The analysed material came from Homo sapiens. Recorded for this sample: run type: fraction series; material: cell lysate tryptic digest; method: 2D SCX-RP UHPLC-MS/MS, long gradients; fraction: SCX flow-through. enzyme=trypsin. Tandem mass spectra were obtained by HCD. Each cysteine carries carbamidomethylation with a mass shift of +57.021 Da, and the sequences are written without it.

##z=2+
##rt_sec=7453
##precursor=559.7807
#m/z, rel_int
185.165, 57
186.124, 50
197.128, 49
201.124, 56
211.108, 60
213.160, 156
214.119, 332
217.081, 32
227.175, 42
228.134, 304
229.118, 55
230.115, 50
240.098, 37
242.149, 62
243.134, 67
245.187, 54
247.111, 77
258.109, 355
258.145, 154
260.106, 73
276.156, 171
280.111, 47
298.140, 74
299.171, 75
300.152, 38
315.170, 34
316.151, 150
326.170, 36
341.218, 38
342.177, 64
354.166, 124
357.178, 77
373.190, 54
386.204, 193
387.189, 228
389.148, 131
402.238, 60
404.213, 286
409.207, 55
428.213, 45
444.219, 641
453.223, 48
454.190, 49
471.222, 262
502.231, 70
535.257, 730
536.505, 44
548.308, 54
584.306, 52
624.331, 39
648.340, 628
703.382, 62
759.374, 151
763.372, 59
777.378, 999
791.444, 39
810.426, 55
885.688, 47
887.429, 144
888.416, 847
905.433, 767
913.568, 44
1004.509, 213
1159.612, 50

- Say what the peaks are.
  276.16 is y_2, 404.21 is y_3, 535.26 is y_4, 648.34 is y_5, 777.38 is y_6, 905.43 is y_7, 453.22 is y_7(2+), 1004.51 is y_8, 214.12 is b_2, 342.18 is b_3, 471.22 is b_4, 584.31 is b_5, 258.15 is y_2-18, 386.20 is y_3-18, 387.19 is y_3-17, 759.37 is y_6-18, 887.43 is y_7-18, 888.42 is y_7-17, 444.22 is y_7-18(2+), 454.19 is b_4-17, 186.12 is a_2, 228.13 is internal VQ, 230.12 is internal QE-28, 240.10 is internal QE-18, 243.13 is internal EI, 258.11 is internal QE, 260.11 is internal MQ, 357.18 is internal VQE, 373.19 is internal IMQ, 389.15 is internal MQE, 502.23 is internal QEIM

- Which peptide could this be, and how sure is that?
  1. [Carbamyl]-AVQEIMQEK (prob. 99%)